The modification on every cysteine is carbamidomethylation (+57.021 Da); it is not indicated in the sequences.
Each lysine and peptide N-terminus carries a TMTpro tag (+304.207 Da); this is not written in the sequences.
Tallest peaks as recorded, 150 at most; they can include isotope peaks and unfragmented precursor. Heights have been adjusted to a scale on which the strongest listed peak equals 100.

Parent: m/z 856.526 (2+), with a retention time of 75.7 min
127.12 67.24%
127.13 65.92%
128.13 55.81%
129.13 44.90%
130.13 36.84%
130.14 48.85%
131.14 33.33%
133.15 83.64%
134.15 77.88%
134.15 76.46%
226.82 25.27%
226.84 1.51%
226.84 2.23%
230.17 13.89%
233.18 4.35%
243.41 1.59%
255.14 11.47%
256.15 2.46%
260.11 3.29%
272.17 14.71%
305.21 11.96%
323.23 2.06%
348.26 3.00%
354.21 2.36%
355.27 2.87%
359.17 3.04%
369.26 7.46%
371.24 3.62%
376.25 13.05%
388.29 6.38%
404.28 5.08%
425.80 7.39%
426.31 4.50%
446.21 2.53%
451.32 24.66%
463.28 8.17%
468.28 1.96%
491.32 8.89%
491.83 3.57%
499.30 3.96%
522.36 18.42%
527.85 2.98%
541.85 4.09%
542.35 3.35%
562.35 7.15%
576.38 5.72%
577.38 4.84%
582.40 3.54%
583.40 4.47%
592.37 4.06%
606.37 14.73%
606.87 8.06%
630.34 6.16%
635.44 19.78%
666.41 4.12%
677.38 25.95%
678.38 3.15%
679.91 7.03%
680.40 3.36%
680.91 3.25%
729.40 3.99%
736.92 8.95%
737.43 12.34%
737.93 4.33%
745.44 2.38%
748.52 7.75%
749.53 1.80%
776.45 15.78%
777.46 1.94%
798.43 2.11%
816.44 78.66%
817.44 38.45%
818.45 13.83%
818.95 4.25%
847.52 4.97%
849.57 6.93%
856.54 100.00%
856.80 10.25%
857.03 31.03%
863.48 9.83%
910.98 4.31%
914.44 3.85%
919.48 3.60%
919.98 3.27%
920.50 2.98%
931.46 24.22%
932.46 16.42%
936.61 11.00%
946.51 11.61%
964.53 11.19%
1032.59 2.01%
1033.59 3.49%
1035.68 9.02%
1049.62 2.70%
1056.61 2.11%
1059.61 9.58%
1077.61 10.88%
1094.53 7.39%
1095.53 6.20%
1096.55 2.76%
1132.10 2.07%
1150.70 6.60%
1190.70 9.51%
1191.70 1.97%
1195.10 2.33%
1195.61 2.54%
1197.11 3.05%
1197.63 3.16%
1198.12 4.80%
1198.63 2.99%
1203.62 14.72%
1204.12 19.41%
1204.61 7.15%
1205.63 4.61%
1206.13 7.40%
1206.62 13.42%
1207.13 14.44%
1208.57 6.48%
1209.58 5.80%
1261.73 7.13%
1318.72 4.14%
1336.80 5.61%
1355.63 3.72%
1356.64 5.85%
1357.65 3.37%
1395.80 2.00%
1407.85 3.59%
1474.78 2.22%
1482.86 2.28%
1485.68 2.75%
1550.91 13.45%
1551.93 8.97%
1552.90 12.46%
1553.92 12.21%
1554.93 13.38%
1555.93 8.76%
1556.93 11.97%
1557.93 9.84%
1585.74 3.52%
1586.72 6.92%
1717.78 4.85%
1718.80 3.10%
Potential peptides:
1) ASVDVSTILAK	0.99
Mods: only the fixed ones
Elemental formula: C64[13C]14H136N14[15N]4O23
Theoretical neutral mass: 1711.0377 Da
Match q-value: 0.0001
Source protein: protein-secreting ATPase (Bd1596, Q6MMN0)
Location: 2-12
Taxon: Bdellovibrio bacteriovorus
Order not fixed by the main ion series: none
Assignments:
| m/z | ion |
|---|---|
| 127.12 | reporter |
| 127.13 | reporter |
| 128.13 | reporter |
| 129.13 | reporter |
| 130.13 | reporter |
| 130.14 | reporter |
| 131.14 | reporter |
| 133.15 | reporter |
| 134.15 | reporter |
| 134.15 | reporter |
| 305.21 | whole tag |
| 348.26 | a1 |
| 376.25 | b1 |
| 451.32 | y1 |
| 463.28 | b2 |
| 522.36 | y2 |
| 562.35 | b3 |
| 635.44 | y3 |
| 677.38 | b4 |
| 678.38 | b4 13C |
| 748.52 | y4 |
| 749.53 | y4 13C |
| 776.45 | b5 |
| 777.46 | b5 13C |
| 847.52 | precursor-H2O++ |
| 849.57 | y5 |
| 863.48 | b6 |
| 936.61 | y6 |
| 946.51 | b7-H2O |
| 964.53 | b7 |
| 1035.68 | y7 |
| 1049.62 | a8 |
| 1059.61 | b8-H2O |
| 1077.61 | b8 |
| 1150.70 | y8 |
| 1190.70 | b9 |
| 1191.70 | b9 13C |
| 1261.73 | b10 |
| 1336.80 | y10 |

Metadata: Sample organism: Bdellovibrio bacteriovorus HD100. The sample: strain: HD100 and K-12 MG1655; material: cell pellet; genotype: wild type; medium: Ca/HEPES buffer. The protein sample was treated with trypsin for digestion. The mass spectrometer used for acquisition was Orbitrap Fusion Lumos.